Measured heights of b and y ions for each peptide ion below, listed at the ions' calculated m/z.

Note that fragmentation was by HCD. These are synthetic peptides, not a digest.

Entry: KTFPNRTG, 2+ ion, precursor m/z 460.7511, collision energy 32
BEGIN PEAKS
230.150,5 (b2)
346.180,14 (y6++)
544.284,3 (y5)
691.352,100 (y6)
792.400,20 (y7)
END PEAKS

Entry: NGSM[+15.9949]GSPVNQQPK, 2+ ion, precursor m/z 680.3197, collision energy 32
BEGIN PEAKS
147.113,5 (y1)
172.072,11 (b2)
244.166,44 (y2)
259.104,7 (b3)
372.224,6 (y3)
405.727,8 (y7++)
406.139,4 (b4)
463.161,2 (b5)
500.283,6 (y4)
550.193,5 (b6)
551.271,4 (y10++)
594.788,2 (y11++)
614.326,21 (y5)
713.394,2 (y6)
746.314,2 (b8)
810.447,100 (y7)
897.479,15 (y8)
954.500,38 (y9)
988.415,2 (b10)
1101.536,10 (y10)
1116.474,2 (b11)
END PEAKS

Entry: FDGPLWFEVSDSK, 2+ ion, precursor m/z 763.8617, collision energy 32
BEGIN PEAKS
147.113,4 (y1)
234.145,31 (y2)
263.103,16 (b2)
320.124,10 (b3)
349.172,12 (y3)
417.177,4 (b4)
436.204,36 (y4)
530.261,6 (b5)
535.272,28 (y5)
604.303,12 (y10++)
632.814,5 (y11++)
664.315,31 (y6)
716.340,7 (b6)
811.383,100 (y7)
863.409,2 (b7)
997.463,84 (y8)
1110.547,17 (y9)
1207.599,9 (y10)
1264.621,18 (y11)
1379.648,8 (y12)
END PEAKS

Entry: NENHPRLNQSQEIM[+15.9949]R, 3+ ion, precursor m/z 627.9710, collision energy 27
BEGIN PEAKS
244.093,20 (b2)
495.195,20 (b4)
694.359,100 (y11++)
762.889,20 (y12++)
819.910,30 (y13++)
END PEAKS

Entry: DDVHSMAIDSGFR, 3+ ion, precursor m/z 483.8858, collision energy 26
BEGIN PEAKS
175.119,5 (y1)
233.624,4 (y4++)
322.187,5 (y2)
347.680,2 (y6++)
378.653,4 (b7++)
379.209,21 (y3)
466.241,52 (y4)
467.188,6 (b4)
536.224,4 (b10++)
554.221,7 (b5)
581.268,100 (y5)
685.261,13 (b6)
694.352,10 (y6)
756.298,85 (b7)
765.389,5 (y7)
869.382,6 (b8)
984.409,5 (b9)
END PEAKS

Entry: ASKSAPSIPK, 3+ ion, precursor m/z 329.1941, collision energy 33
BEGIN PEAKS
147.113,27 (y1)
159.076,4 (b2)
244.166,100 (y2)
271.171,4 (y5++)
287.171,5 (b3)
315.166,2 (b7++)
357.250,4 (y3)
374.203,9 (b4)
414.253,1 (y8++)
444.282,7 (y4)
445.241,12 (b5)
541.334,4 (y5)
629.325,2 (b7)
699.404,3 (y7)
END PEAKS

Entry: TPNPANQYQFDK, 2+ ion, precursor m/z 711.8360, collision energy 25
BEGIN PEAKS
147.113,14 (y1)
199.108,50 (b2)
262.140,21 (y2)
313.151,21 (b3)
409.208,21 (y3)
481.241,7 (b5)
537.267,14 (y4)
555.764,43 (y9++)
612.786,71 (y10++)
661.312,64 (y11++)
700.330,14 (y5)
828.389,7 (y6)
942.432,21 (y7)
1013.469,14 (y8)
1014.464,14 (b9)
1110.521,100 (y9)
1224.564,29 (y10)
END PEAKS

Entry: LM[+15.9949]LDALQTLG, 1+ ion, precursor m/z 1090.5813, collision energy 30
BEGIN PEAKS
261.127,90 (b2)
290.171,5 (y3)
374.211,30 (b3)
489.238,47 (b4)
560.275,100 (b5)
673.359,56 (b6)
801.417,17 (b7)
902.465,12 (b8)
END PEAKS

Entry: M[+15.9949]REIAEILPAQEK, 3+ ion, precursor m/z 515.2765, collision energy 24
BEGIN PEAKS
217.097,2 (b3++)
286.656,24 (y5++)
309.157,3 (b5++)
343.198,6 (y6++)
373.679,9 (b6++)
404.214,2 (y3)
430.221,14 (b7++)
475.251,3 (y4)
486.763,2 (b8++)
546.270,5 (b4)
572.304,100 (y5)
617.308,7 (b5)
685.388,15 (y6)
699.358,8 (b12++)
746.350,39 (b6)
798.472,4 (y7)
859.434,38 (b7)
927.515,1 (y8)
972.518,6 (b8)
END PEAKS

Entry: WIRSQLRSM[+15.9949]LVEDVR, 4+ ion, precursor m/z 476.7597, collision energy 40
BEGIN PEAKS
175.119,27 (y1)
274.187,100 (y2)
389.214,7 (y3)
470.777,3 (b7++)
514.293,7 (b8++)
518.257,16 (y4)
573.317,3 (y14+++)
587.811,13 (b9++)
617.325,4 (y5)
644.353,1 (b10++)
730.409,1 (y6)
END PEAKS

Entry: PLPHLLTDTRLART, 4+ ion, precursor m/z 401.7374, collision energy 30
BEGIN PEAKS
120.066,3 (y1)
211.144,8 (b2)
223.132,6 (b4++)
279.674,4 (b5++)
308.197,1 (b3)
308.698,30 (y5++)
347.204,1 (y3)
359.222,100 (y6++)
416.735,6 (y7++)
432.918,14 (y11+++)
444.253,3 (b8++)
445.256,14 (b4)
460.288,4 (y4)
465.269,10 (y12+++)
467.259,16 (y8++)
523.801,34 (y9++)
558.340,4 (b5)
580.343,28 (y10++)
648.873,12 (y11++)
671.424,4 (b6)
697.399,1 (y12++)
END PEAKS

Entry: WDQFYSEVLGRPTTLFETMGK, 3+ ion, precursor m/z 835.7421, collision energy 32
BEGIN PEAKS
147.113,23 (y1)
204.134,70 (y2)
302.114,30 (b2)
335.175,35 (y3)
430.172,32 (b3)
436.222,42 (y4)
565.265,14 (y5)
577.241,4 (b4)
640.837,5 (y11++)
669.348,29 (y12++)
712.333,17 (y6)
725.890,42 (y13++)
775.424,33 (y14++)
790.381,4 (b13++)
825.417,8 (y7)
839.945,25 (y15++)
883.461,73 (y16++)
926.465,5 (y8)
964.993,100 (y17++)
1038.527,69 (y18++)
1102.556,37 (y19++)
1124.566,20 (y10)
1160.070,35 (y20++)
1280.667,4 (y11)
1337.688,18 (y12)
1450.772,7 (y13)
1549.841,5 (y14)
END PEAKS

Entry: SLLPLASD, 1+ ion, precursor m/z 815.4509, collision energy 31
BEGIN PEAKS
201.123,18 (b2)
221.077,6 (y2)
292.114,12 (y3)
314.207,9 (b3)
405.198,5 (y4)
411.260,11 (b4)
502.251,100 (y5)
524.344,2 (b5)
595.381,5 (b6)
615.335,8 (y6)
END PEAKS